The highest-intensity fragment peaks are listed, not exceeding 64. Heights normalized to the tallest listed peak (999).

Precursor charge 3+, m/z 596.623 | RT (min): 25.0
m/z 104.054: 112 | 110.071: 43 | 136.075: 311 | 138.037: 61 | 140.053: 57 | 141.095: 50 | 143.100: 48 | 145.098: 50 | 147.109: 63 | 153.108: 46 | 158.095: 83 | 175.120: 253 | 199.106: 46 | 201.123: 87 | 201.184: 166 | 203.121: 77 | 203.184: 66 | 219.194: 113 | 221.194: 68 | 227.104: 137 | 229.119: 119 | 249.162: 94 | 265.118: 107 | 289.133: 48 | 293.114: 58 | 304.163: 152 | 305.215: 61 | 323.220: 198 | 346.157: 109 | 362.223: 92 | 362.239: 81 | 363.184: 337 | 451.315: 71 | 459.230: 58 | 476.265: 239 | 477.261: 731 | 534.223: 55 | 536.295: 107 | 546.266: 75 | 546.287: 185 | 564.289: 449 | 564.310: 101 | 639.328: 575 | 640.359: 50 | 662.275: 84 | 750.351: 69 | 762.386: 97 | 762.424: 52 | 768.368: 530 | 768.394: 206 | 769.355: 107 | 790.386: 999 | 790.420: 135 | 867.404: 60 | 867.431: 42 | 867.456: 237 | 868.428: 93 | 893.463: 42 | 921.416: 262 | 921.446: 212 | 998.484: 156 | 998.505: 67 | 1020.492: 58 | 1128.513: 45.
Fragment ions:
m/z 175.120: y1
m/z 363.184: y3
m/z 476.265: y4
m/z 639.328: y5
m/z 768.368: y6
m/z 867.431: y7
m/z 998.484: y8
m/z 362.239: b1
m/z 477.261: b2
m/z 564.289: b3
m/z 790.386: b5
m/z 921.416: b6
m/z 1020.492: b7
m/z 158.095: y1-17
m/z 289.133: y2-17
m/z 346.157: y3-17
m/z 459.230: y4-17
m/z 750.351: y6-18
m/z 546.287: b3-18
m/z 536.295: a3
m/z 199.106: int(PE-28)
m/z 201.123: int(VE-28)
m/z 227.104: int(PE)
m/z 229.119: int(VE)
m/z 265.118: int(EY-28)
m/z 293.114: int(EY)
m/z 104.054: imm. M
m/z 136.075: imm. Y
m/z 305.215: intact tag
Proposed peptide: [+304.2054]-GDSPEMVEYIGMR - very high
Mods: an iTRAQ 8-plex tag on the N-terminus
Chemical formula: C69[13C]7H122N19[15N]O25S2
Theoretical neutral mass: 1786.8537 Da
Cleavages seen: 10 of 12
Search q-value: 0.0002
Neutral mass: 1786.847 Da

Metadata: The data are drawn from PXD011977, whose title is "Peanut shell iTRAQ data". The sample was prepared from Arachis hypogaea. Sample conditions: run type: fraction series; material: shell; extract: high-pH reversed-phase peptide fraction; itraq channels: mixed treatment conditions. Protein digestion was performed with trypsin. The spectra were recorded on TripleTOF 5600.